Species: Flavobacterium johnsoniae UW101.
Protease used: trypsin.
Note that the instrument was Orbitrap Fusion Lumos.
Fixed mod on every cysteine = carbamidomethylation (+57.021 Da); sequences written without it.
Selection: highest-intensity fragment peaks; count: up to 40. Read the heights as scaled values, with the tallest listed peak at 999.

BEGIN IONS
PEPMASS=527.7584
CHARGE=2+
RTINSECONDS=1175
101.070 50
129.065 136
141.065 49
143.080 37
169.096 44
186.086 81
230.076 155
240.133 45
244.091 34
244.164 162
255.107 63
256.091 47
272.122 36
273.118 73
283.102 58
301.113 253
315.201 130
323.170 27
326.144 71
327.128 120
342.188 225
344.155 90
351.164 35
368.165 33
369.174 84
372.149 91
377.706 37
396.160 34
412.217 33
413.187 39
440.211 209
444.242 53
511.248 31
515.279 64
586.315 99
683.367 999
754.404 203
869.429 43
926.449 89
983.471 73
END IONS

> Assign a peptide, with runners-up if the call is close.
#1 AGGDAPAAEAPK - near certain

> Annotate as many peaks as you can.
[(244.164, "y2"), (315.201, "y3"), (444.242, "y4"), (515.279, "y5"), (586.315, "y6"), (683.367, "y7"), (342.188, "y7++"), (754.404, "y8"), (377.706, "y8++"), (869.429, "y9"), (926.449, "y10"), (983.471, "y11"), (129.065, "b2"), (186.086, "b3"), (301.113, "b4"), (372.149, "b5"), (283.102, "b4-H2O"), (101.070, "a2"), (273.118, "a4"), (344.155, "a5"), (143.080, "int AA"), (169.096, "int AP"), (230.076, "int GGD"), (240.133, "int APA"), (244.091, "int GDA"), (272.122, "int AAE"), (369.174, "int PAAE"), (440.211, "int PAAEA")]

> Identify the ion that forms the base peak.
The ion at m/z 683.367 is y7, corresponding to the last 7 residues (PAAEAPK), charge 1+.

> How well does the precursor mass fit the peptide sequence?
Taking 527.7618 as the calculated m/z, the error equals -6.5 ppm.

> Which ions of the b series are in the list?
b2, b3, b4 and b5.